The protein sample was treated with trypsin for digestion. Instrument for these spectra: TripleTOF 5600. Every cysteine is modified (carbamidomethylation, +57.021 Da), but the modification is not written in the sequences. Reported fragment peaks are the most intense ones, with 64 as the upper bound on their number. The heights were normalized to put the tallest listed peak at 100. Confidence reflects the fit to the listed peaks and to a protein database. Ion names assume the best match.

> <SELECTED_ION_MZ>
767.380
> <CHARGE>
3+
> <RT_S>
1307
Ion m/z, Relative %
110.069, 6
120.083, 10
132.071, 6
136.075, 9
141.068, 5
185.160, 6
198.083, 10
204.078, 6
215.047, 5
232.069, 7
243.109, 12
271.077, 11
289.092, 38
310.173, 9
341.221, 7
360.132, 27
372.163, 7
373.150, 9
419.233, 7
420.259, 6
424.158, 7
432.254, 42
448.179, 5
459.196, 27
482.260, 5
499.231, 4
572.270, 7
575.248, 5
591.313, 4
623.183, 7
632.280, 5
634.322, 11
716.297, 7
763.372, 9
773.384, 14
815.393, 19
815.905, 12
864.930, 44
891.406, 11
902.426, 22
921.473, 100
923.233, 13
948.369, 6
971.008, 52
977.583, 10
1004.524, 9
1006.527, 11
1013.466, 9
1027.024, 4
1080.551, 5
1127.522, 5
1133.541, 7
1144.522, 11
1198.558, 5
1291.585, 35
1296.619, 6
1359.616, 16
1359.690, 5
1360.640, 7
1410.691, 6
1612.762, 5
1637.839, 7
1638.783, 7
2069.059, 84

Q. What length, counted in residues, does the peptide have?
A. Number of residues: 21.

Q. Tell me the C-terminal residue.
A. Arginine, i.e. R.

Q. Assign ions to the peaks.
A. 432.254 is y4, 634.322 is y6 +SD, 763.372 is y7 +E, 891.406 is y8 +Q, 1133.541 is y10 +EL, 1359.616 is y12 +PE, 815.393 is y14 2+ +NR, 864.930 is y15 2+ +V, 921.473 is y16 2+ +I, 971.008 is y17 2+ +V, 1006.527 is y18 2+ +A, 2069.059 is y19 +G, 289.092 is b3 +ACG, 360.132 is b4 +A, 459.196 is b5 +V, 1296.619 is b12, 1612.762 is y14-NH3, 204.078 is a2

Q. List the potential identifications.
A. ACGAVIVNRPEELQESDVGTR, 99%

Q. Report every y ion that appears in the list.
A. y4, y6, y7, y8, y10, y12, y14, y15, y16, y17, y18 and y19.

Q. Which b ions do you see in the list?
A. b3, b4, b5 and b12.

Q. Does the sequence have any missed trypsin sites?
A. No site was missed.